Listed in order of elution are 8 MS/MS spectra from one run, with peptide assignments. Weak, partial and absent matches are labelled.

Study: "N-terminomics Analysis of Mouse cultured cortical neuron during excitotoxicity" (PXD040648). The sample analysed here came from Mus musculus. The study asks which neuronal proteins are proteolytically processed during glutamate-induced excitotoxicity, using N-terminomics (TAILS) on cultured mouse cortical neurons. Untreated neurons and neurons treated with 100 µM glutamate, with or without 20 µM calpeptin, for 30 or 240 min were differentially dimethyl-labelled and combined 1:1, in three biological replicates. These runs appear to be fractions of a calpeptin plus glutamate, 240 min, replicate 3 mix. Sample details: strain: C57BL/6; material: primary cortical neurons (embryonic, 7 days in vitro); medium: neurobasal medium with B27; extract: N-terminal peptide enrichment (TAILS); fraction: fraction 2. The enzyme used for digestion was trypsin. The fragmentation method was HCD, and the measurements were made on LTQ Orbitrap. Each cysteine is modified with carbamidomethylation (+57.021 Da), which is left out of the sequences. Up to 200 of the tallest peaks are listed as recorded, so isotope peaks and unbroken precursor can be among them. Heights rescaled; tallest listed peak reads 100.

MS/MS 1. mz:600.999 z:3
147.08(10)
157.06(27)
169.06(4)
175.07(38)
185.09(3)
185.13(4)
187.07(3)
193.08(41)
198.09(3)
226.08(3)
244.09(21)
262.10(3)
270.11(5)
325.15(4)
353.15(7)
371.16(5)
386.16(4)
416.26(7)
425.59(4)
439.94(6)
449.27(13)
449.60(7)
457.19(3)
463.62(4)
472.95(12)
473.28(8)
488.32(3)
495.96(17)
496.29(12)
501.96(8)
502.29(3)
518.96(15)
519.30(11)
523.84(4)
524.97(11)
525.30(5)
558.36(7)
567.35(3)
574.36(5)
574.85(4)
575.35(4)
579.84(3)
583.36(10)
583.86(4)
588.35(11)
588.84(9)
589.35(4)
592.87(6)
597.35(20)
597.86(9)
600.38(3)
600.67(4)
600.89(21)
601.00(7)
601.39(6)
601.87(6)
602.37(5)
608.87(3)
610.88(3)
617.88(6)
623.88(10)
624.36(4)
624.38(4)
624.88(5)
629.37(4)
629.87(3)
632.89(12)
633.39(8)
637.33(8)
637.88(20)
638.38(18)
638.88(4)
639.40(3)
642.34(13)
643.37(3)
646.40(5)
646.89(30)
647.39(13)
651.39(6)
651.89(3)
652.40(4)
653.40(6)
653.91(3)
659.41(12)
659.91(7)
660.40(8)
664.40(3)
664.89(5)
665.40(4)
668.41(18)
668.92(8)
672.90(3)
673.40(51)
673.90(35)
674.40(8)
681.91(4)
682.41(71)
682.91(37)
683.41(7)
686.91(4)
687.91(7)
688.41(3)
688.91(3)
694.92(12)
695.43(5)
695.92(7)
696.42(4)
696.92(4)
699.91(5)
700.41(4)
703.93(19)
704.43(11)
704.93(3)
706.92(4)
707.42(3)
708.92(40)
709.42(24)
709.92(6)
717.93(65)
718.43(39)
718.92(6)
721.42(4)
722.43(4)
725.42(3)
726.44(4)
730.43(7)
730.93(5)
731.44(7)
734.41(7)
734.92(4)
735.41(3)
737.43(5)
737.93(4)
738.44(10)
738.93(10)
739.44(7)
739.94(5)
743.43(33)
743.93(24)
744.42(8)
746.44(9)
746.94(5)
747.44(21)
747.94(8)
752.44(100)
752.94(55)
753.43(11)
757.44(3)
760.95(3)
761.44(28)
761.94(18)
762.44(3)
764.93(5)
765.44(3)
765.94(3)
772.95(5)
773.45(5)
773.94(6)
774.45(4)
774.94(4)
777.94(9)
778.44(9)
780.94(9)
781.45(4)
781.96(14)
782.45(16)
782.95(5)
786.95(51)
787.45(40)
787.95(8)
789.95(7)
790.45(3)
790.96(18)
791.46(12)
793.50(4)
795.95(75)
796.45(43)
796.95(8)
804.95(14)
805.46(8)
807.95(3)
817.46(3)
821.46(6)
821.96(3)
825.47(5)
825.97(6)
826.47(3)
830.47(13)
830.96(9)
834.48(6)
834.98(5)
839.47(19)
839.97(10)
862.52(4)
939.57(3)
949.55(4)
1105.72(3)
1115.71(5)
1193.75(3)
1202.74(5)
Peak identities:
mz,ion
752.44,b15-H2O++
795.95,b16-H2O++
682.41,b13++
717.93,b14++
752.94,b15-H2O++ 13C
673.40,b13-H2O++
796.45,b16-H2O++ 13C
193.08,y2
708.92,b14-H2O++
718.43,b14++ 13C
175.07,y2-H2O
682.91,b13++ 13C
673.90,b13-H2O++ 13C
646.89,b12++
761.44,b15++
709.42,b14-H2O++ 13C
597.35,b11++
637.88,b12-H2O++
839.47,b17-H2O++
638.38,b12-H2O++ 13C
761.94,b15++ 13C
804.95,b16++
647.39,b12++ 13C
642.34,b6
753.43,b15-H2O++ 13C2
588.35,b11-H2O++
839.97,b17-H2O++ 13C
588.84,b11-H2O++ 13C
597.86,b11++ 13C
796.95,b16-H2O++ 13C2
805.46,b16++ 13C
601.00,prec+++
683.41,b13++ 13C2
718.92,b14++ 13C2
709.92,b14-H2O++ 13C2
270.11,b3-H2O
371.16,b4-H2O
638.88,b12-H2O++ 13C2
706.92,y14++
589.35,b11-H2O++ 13C2
169.06,b2-H2O
707.42,y14++ 13C
762.44,b15++ 13C2
187.07,b2
262.10,y3-H2O
757.44,y15++
Match: EGTTPK[Dimethyl]PK[Dimethyl]RAAVAASSSS
Estimated probability: 0.35

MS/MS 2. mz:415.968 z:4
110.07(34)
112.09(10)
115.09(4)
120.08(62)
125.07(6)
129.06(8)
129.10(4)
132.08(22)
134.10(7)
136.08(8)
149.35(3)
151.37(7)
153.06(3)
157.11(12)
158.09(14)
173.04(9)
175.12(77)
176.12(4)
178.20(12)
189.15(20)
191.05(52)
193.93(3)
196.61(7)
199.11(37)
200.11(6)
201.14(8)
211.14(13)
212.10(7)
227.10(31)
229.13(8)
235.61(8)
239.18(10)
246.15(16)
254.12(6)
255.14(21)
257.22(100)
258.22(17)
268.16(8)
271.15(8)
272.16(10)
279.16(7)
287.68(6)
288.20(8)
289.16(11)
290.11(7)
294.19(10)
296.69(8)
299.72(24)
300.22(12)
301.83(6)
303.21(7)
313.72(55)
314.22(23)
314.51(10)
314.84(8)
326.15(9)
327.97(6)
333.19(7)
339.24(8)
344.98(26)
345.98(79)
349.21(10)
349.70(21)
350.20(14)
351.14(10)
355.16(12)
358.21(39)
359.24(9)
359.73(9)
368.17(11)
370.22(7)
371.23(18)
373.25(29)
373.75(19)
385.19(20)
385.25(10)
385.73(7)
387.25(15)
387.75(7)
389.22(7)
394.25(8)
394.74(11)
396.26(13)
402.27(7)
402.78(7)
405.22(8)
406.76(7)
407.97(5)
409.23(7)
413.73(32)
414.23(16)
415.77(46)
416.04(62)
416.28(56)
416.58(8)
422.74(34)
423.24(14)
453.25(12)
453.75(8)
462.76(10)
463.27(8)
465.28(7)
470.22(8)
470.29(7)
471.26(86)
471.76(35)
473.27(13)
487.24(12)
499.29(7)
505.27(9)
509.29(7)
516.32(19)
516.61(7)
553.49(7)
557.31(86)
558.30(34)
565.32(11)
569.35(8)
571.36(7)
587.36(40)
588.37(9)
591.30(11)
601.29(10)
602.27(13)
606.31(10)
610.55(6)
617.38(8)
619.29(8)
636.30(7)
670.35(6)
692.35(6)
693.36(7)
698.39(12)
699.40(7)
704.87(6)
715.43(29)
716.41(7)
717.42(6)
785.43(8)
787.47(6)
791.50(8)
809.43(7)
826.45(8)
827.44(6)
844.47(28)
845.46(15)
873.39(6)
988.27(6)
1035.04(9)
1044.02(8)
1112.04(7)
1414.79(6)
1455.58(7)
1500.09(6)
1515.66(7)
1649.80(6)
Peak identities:
mz,ion
471.26,y8++
175.12,y1
120.08,immonium F
587.36,y5
358.21,y6++
471.76,y8++ 13C
422.74,y7++
413.73,y7-H2O++
715.43,y6
844.47,y7
349.70,y6-NH3++
385.19,b3
516.32,y4
414.23,y7-H2O++ 13C
845.46,y7 13C
423.24,y7++ 13C
350.20,y6-NH3++ 13C
158.09,y1-NH3
602.27,b5-NH3
355.16,internal PEQ
157.11,y1-H2O
698.39,y6-NH3
591.30,a5
289.16,y2
368.17,b3-NH3
112.09,immonium R-NH3
314.51,y8+++
601.29,b5-H2O
294.19,y5++
588.37,y5 13C
314.84,y8+++ 13C
619.29,b5
826.45,y7-H2O
827.44,y7-NH3
176.12,y1 13C
Match: NNRFSTPEQAAK[Dimethyl]NR
Estimated probability: 0.90

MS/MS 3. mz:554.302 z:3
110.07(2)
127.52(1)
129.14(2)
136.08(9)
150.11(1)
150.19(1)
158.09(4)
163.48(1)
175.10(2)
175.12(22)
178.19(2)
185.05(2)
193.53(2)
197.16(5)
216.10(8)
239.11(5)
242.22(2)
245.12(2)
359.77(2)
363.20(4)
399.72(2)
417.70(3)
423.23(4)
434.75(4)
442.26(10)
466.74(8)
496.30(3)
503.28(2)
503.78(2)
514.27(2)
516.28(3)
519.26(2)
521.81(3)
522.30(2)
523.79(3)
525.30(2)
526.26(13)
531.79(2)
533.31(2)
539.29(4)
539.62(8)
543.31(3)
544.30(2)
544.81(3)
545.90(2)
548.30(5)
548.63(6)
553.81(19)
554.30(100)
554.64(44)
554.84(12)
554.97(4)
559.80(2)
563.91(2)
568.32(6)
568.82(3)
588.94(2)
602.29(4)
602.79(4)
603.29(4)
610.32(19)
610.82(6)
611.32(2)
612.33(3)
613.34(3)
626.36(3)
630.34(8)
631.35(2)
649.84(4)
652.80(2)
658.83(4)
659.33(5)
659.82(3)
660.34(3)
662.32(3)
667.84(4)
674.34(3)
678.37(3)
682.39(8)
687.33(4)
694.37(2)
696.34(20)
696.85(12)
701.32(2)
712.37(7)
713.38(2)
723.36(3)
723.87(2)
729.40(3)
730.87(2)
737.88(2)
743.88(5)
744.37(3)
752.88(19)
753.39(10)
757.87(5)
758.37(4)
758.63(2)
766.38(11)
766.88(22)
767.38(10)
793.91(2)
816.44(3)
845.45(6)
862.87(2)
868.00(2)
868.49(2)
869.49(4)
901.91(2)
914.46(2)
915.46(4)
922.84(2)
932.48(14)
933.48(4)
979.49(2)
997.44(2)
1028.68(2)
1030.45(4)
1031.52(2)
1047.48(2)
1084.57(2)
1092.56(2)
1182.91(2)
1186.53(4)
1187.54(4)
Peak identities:
mz,ion
554.30,prec+++
554.64,prec+++ 13C
175.12,y1
696.34,y12++
610.32,y10++
752.88,y13++
932.48,y7
526.26,y4
696.85,y12++ 13C
442.26,b4
753.39,y13++ 13C
136.08,immonium Y
682.39,y5
466.74,y7++
630.34,b6
845.45,y6
548.63,prec-NH3+++
568.32,b10++
610.82,y10++ 13C
548.30,prec-H2O+++
743.88,b13++
659.33,y11-NH3++
667.84,y11++
915.46,y7-NH3
363.20,y3
687.33,y12-H2O++
554.97,prec+++ 13C2
649.84,b11++
423.23,y6++
658.83,y11-H2O++
158.09,y1-NH3
612.33,b6-H2O
744.37,y13-NH3++
729.40,b7
543.31,b5
816.44,b8
613.34,b6-H2O 13C
568.82,b10++ 13C
659.82,y11-NH3++ 13C
516.28,y8++
631.35,b6 13C
611.32,y10++ 13C2
525.30,b5-H2O
242.22,a2
979.49,b9
559.80,y9++
129.14,a1
399.72,b8-H2O++
245.12,y2-NH3
914.46,y7-H2O
Match: K[Dimethyl]IGDTSVSYK[Dimethyl]YTSR
Estimated probability: 0.90

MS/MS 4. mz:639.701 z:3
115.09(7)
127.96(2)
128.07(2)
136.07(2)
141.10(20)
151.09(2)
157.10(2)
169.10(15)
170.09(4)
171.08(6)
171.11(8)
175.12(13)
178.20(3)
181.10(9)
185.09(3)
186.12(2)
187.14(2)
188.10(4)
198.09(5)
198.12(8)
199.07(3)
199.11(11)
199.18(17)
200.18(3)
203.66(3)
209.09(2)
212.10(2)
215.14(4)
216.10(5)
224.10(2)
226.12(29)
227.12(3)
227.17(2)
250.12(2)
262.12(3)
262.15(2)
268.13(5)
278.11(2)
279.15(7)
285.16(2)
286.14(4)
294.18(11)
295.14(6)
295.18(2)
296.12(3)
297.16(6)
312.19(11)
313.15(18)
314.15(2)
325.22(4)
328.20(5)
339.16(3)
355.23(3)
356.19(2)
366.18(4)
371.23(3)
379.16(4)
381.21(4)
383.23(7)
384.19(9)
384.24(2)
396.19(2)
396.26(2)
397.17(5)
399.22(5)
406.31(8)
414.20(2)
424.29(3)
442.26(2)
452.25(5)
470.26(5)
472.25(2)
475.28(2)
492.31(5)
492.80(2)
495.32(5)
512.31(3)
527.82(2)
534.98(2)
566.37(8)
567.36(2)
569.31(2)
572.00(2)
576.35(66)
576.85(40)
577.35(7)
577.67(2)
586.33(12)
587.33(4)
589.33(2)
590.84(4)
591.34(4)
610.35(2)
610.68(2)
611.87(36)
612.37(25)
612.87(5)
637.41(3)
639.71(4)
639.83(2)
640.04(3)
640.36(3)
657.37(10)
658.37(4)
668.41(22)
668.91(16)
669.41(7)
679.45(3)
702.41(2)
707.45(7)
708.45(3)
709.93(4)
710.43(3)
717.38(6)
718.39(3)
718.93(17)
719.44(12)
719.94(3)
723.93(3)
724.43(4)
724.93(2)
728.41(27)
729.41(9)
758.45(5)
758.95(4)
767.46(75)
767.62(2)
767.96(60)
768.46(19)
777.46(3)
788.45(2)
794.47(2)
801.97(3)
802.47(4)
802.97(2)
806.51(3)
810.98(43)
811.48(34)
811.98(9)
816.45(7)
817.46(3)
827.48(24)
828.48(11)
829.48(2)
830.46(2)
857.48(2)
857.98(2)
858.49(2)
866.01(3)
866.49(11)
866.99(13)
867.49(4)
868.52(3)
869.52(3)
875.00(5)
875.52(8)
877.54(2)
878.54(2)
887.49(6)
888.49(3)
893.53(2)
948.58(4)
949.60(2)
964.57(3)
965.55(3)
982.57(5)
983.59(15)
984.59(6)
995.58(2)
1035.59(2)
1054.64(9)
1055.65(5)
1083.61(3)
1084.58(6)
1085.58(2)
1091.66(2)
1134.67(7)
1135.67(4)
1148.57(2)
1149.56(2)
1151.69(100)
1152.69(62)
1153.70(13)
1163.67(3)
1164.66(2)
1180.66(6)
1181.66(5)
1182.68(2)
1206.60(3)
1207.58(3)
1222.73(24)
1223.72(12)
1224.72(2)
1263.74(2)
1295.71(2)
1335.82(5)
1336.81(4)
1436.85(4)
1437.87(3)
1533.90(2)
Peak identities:
mz,ion
1151.69,y11
767.46,y15++
576.35,y11++
1152.69,y11 13C
767.96,y15++ 13C
810.98,y16++
576.85,y11++ 13C
611.87,y12++
811.48,y16++ 13C
226.12,internal PQ
728.41,y7
612.37,y12++ 13C
1222.73,y12
827.48,y8
668.41,y13++
141.10,a2
768.46,y15++ 13C2
313.15,internal PQS
718.93,y14++
668.91,y13++ 13C
169.10,b2
866.99,y17-NH3++ 13C
175.12,y1
1153.70,y11 13C2
586.33,y5
719.44,y14++ 13C
199.11,internal PT
294.18,internal PTL-H2O
866.49,y17-NH3++
828.48,y8 13C
312.19,internal PTL
657.37,y6
1054.64,y10
384.19,b4
729.41,y7 13C
811.98,y16++ 13C2
181.10,internal PT-H2O
171.11,internal VA
566.37,internal PAK[Dimethyl]VAA
198.12,internal PQ-CO
279.15,b3-H2O
383.23,internal PTLA
577.35,y11++ 13C2
669.41,y13++ 13C2
1134.67,y11-NH3
297.16,b3
295.14,internal PQS-H2O
875.00,y17++
1055.65,y10 13C
268.13,internal SPT-H2O
399.22,internal SPTL
758.45,y15-H2O++
1335.82,y13
216.10,internal QS
198.09,internal QS-H2O
612.87,y12++ 13C2
867.49,y17-NH3++ 13C2
758.95,y15-H2O++ 13C
1135.67,y11-NH3 13C
325.22,internal PAK[Dimethyl]
286.14,internal SPT
709.93,y14-H2O++
587.33,y5 13C
366.18,b4-H2O
802.47,y16-H2O++ 13C
658.37,y6 13C
1436.85,y14
188.10,internal QS-CO
215.14,internal TL
719.94,y14++ 13C2
185.09,internal SP
801.97,y16-H2O++
424.29,internal PAK[Dimethyl]V
227.12,internal PQ 13C
1437.87,y14 13C
710.43,y14-H2O++ 13C
356.19,y7-NH3++
157.10,internal SP-CO
569.31,y5-NH3
212.10,internal PN
829.48,y8 13C2
527.82,y10++
802.97,y16-H2O++ 13C2
285.16,y5-NH3++
187.14,internal TL-CO
414.20,internal QSPT
262.15,y2
314.15,internal PQS 13C
472.25,y4-NH3
151.09,b2-H2O
Match: APQSPTLAPAK[Dimethyl]VAAPNLSR
Estimated probability: 0.90

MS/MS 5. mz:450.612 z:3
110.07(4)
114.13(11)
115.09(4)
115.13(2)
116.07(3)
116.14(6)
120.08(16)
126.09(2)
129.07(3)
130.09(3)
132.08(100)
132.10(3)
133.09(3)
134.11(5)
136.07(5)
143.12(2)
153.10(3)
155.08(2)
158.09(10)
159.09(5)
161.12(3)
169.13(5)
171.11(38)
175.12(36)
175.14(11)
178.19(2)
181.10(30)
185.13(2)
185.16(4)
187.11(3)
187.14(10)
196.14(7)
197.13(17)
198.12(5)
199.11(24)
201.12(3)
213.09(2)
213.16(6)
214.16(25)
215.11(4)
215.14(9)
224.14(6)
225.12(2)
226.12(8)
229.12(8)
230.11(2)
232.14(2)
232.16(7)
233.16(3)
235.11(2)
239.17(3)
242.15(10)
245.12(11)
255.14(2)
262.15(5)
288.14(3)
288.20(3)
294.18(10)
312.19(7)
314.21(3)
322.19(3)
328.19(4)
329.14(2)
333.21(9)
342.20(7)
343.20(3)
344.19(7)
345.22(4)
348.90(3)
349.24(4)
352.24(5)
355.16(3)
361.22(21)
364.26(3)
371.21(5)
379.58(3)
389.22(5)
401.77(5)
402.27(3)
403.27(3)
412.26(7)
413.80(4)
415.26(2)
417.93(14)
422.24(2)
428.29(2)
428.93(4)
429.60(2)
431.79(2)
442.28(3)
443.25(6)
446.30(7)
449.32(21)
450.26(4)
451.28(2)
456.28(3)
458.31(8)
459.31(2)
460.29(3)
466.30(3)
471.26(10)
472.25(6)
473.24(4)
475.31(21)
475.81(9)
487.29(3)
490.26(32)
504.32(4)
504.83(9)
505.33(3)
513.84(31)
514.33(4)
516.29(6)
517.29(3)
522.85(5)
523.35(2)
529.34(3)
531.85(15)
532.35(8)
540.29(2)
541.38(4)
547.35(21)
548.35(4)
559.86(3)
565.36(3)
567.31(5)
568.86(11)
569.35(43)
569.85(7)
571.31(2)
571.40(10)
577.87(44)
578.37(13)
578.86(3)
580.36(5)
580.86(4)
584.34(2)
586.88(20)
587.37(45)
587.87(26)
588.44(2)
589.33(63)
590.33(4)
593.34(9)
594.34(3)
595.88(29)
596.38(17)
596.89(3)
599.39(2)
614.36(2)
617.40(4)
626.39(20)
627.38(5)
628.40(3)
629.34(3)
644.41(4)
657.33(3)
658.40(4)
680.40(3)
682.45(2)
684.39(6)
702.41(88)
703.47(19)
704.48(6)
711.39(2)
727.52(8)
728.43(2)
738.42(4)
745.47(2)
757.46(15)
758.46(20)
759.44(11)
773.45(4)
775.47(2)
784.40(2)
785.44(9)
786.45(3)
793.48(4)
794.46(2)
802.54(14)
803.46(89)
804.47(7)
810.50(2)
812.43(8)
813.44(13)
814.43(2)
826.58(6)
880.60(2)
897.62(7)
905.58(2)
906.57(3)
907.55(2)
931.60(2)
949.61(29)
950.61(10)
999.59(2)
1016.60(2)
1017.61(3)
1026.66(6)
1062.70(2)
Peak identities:
mz,ion
132.08,a1
587.37,y10-NH3++
949.61,y8
595.88,y10++
587.87,y10-NH3++ 13C
214.16,y2-H2O
475.31,y8++
547.35,y5
586.88,y10-H2O++
703.47,y6
596.38,y10++ 13C
120.08,immonium F
531.85,y9++
802.54,y7
175.14,y1
950.61,y8 13C
475.81,y8++ 13C
333.21,y3
215.14,y2-NH3
532.35,y9++ 13C
232.16,y2
446.30,y4
704.48,y6 13C
401.77,y7++
389.22,internal QIF
352.24,y6++
548.35,y5 13C
504.32,internal FVK[Dimethyl]T
288.14,b2
133.09,a1 13C
402.27,y7++ 13C
403.27,internal FVK[Dimethyl]
596.89,y10++ 13C2
529.34,y5-H2O
466.30,y8-H2O++
1017.61,b8
931.60,y8-H2O
428.29,y4-H2O
1062.70,y9
Match: [Dimethyl]-MQIFVK[Dimethyl]TLTGK[Dimethyl]
Estimated probability: 0.90

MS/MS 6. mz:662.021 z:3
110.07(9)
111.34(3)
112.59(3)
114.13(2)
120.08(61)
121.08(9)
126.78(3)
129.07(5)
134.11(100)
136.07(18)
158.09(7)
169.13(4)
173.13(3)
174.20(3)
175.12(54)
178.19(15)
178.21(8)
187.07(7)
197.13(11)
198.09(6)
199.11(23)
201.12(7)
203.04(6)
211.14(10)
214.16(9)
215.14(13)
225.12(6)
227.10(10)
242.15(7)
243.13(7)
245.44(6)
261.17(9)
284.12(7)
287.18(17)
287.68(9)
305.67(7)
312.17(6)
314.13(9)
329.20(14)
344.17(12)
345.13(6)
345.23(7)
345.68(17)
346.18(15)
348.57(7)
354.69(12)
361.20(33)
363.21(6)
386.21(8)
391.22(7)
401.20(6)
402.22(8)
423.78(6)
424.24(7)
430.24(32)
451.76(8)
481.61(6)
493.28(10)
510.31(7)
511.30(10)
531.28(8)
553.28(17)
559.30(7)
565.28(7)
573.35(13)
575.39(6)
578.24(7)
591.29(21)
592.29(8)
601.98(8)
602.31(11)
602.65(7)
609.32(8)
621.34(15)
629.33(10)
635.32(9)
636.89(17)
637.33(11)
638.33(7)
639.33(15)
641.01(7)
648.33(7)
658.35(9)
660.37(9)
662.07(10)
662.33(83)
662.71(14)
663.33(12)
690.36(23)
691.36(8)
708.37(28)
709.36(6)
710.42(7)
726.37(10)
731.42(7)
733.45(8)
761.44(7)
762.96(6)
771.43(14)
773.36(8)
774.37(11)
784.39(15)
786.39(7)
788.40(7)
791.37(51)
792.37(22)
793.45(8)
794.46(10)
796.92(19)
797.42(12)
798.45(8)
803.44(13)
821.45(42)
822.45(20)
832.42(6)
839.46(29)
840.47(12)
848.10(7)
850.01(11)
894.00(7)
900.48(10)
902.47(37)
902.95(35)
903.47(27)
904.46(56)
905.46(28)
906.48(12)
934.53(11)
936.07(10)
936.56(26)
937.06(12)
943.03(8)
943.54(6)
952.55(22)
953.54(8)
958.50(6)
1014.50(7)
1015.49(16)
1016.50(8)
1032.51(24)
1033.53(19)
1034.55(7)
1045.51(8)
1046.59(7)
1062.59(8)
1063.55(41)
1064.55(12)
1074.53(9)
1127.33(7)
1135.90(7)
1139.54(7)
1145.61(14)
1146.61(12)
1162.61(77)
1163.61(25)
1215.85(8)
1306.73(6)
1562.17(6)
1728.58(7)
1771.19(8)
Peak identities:
mz,ion
904.46,y7
175.12,y1
791.37,y6
821.45,b7-H2O
361.20,y2
839.46,b7
905.46,y7 13C
708.37,b6-H2O
1032.51,y8
199.11,a2
952.55,b8
792.37,y6 13C
591.29,y4
822.45,b7-H2O 13C
1015.49,y8-NH3
621.34,b5-H2O
1145.61,y9
803.44,b14-H2O++
840.47,b7 13C
344.17,y2-NH3
354.69,b6-H2O++
1146.61,y9 13C
934.53,b8-H2O
726.37,b6
511.30,b4
227.10,b2
493.28,b4-H2O
773.36,y6-H2O
1062.59,b9-H2O
158.09,y1-NH3
1014.50,y8-H2O
709.36,b6-NH3
Match: EPQK[Dimethyl]QSLIQLEATEWR
Estimated probability: 0.85

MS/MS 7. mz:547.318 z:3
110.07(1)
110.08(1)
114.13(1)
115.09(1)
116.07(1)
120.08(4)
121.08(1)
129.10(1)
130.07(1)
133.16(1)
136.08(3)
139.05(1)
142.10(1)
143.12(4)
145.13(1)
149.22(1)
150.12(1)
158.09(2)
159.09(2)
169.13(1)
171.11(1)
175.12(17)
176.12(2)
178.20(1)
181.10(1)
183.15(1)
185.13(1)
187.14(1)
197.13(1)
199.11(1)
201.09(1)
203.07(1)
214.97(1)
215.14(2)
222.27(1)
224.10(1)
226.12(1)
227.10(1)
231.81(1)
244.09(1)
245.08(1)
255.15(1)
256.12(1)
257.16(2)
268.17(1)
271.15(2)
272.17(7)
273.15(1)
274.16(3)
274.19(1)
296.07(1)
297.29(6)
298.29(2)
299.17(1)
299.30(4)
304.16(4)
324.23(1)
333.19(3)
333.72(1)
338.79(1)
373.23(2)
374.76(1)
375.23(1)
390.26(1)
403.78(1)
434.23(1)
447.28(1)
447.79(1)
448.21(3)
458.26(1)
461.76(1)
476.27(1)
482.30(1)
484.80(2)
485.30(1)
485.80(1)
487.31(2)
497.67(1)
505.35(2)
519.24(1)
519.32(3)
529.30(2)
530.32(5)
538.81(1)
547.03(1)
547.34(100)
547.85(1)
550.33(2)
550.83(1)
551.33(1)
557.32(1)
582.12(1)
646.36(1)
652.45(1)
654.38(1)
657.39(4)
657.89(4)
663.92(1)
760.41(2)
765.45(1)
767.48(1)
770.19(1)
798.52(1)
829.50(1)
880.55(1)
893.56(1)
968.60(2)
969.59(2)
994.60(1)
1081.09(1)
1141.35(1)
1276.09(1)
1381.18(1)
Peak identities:
mz,ion
175.12,y1
448.21,y4
333.19,y3
158.09,y1-NH3
760.41,y7
529.30,y10++
176.12,y1 13C
646.36,y6
994.60,b9
880.55,b8
199.11,b2
375.23,b7-H2O++
663.92,y12++
654.38,b6
181.10,b2-H2O
171.11,a2
Match: TPDLK[Dimethyl]ALLNVVDSAR
Estimated probability: 0.85

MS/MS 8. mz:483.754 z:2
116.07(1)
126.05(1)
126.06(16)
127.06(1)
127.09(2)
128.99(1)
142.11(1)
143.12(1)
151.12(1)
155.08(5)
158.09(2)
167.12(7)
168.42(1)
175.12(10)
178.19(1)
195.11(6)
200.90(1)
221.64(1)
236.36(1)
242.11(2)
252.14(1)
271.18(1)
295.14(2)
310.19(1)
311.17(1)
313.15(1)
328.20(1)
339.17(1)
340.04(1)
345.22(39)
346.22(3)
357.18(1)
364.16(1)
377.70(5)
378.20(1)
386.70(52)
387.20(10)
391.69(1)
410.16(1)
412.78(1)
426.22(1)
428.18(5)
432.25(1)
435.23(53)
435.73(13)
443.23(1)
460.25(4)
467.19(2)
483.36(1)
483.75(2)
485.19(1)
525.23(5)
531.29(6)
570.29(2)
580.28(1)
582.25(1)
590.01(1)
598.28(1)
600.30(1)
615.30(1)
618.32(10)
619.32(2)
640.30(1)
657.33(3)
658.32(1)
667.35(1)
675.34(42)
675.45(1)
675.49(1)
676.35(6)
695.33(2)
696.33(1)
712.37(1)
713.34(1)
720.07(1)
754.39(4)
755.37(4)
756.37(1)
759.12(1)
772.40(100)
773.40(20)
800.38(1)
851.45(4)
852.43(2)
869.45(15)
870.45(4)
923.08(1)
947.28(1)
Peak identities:
mz,ion
772.40,y8
435.23,y9++
386.70,y8++
675.34,y7
345.22,y3
773.40,y8 13C
869.45,y9
435.73,y9++ 13C
387.20,y8++ 13C
618.32,y6
175.12,y1
167.12,a2
676.35,y7 13C
195.11,b2
531.29,y5
428.18,internal PGSAD
377.70,y8-H2O++
525.23,internal PPGSAD
155.08,internal PG
870.45,y9 13C
460.25,y4
755.37,y8-NH3
754.39,y8-H2O
657.33,y7-H2O
242.11,internal PGS
127.09,internal PG-CO
619.32,y6 13C
158.09,y1-NH3
852.43,y9-NH3
483.75,prec++
313.15,internal PGSA
658.32,y7-NH3
378.20,y8-H2O++ 13C
443.23,y4-NH3
339.17,internal PPGS
426.22,y9-H2O++
328.20,y3-NH3
271.18,y2-NH3
252.14,internal PPG
Match: PPPGSADGLR
Estimated probability: 0.99